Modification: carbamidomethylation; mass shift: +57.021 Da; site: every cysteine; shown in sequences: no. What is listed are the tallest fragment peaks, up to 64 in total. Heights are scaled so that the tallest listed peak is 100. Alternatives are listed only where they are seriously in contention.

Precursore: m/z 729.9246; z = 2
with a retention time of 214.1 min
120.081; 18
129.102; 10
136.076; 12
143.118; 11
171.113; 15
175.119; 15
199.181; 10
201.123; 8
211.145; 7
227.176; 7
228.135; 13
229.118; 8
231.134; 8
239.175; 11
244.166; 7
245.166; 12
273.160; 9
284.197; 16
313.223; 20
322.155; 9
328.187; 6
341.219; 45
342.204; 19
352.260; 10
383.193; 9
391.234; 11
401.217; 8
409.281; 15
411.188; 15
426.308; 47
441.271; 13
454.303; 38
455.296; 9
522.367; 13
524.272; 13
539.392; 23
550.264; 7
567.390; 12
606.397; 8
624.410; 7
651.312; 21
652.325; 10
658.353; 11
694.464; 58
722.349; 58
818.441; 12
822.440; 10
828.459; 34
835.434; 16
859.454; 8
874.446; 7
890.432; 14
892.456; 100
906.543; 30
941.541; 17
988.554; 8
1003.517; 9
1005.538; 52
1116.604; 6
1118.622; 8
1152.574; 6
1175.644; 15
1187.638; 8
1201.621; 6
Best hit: LGLGLLGIATLDRM(+15.99) (0.99)
Share of listed intensity explained: 60%
Backbone bonds with an ion: 10 of 13
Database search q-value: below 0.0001
Observed mass: 1457.835 Da
Residues the ladder does not order: L1-G2, L11-D12, R13-M14
Ions assigned:
mz,ion
143.118,a2+
171.113,b2+
199.181,LL-CO internal
201.123,LD-CO internal
227.176,LL internal
228.135,GLG internal
229.118,LD internal
284.197,b3+
313.223,a4+
322.155,y2+
341.219,b4+
426.308,a5+
454.303,b5+
539.392,a6+
550.264,y4+
567.390,b6+
606.397,b7-H2O+
624.410,b7+
651.312,y5+
658.353,y6-CH4SO+
722.349,y6+
828.459,y8-CH4SO+
835.434,y7+
874.446,y8-H2O+
892.456,y8+
941.541,y9-CH4SO+
1005.538,y9+
1118.622,y10+
1175.644,y11+

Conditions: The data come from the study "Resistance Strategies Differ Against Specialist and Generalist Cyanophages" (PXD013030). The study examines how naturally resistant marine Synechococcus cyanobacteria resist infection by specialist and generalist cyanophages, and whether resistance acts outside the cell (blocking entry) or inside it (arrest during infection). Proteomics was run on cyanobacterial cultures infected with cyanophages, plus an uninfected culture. Protein digestion was performed with trypsin. Setup: Q Exactive, HCD.